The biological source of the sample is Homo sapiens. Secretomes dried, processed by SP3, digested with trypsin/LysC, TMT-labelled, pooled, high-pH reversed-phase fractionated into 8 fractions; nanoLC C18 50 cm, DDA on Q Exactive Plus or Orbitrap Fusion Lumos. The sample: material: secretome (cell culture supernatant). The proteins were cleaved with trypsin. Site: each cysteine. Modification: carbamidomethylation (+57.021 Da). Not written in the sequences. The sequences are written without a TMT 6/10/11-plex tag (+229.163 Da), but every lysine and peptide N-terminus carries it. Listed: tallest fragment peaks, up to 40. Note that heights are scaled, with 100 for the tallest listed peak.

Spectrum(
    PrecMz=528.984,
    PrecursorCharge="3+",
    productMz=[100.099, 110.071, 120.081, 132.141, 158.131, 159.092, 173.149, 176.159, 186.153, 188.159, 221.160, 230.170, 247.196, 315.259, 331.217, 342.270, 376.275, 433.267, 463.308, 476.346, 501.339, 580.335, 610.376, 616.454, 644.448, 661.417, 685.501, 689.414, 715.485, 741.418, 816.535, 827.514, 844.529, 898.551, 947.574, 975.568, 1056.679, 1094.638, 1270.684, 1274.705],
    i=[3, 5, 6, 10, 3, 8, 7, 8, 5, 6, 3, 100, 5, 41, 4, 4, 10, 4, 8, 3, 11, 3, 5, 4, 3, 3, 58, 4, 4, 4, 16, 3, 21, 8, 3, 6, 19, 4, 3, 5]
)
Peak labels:
- 120.081: imm F
- 230.170: tag ion
- 376.275: y_1
- 463.308: y_2
- 610.376: y_3
- 616.454: a_2
- 644.448: b_2
- 715.485: b_3
- 741.418: y_4
- 816.535: a_4
- 844.529: b_4
- 947.574: a_5
- 975.568: b_5
Ranked matches:
  KGAEMFSK (confidence 99%)
Mods: only the fixed ones
Chemical formula: C63[13C]12H124N13[15N]3O18S
Backbone bonds with an ion: 6 of 7
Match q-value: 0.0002
Protein match: DCC-interacting protein 13-beta (APPL2, Q8NEU8)
Position in protein: 213-220
Taxon: Homo sapiens
Measured neutral mass: 1583.930 Da
Order taken from the database: K1-G2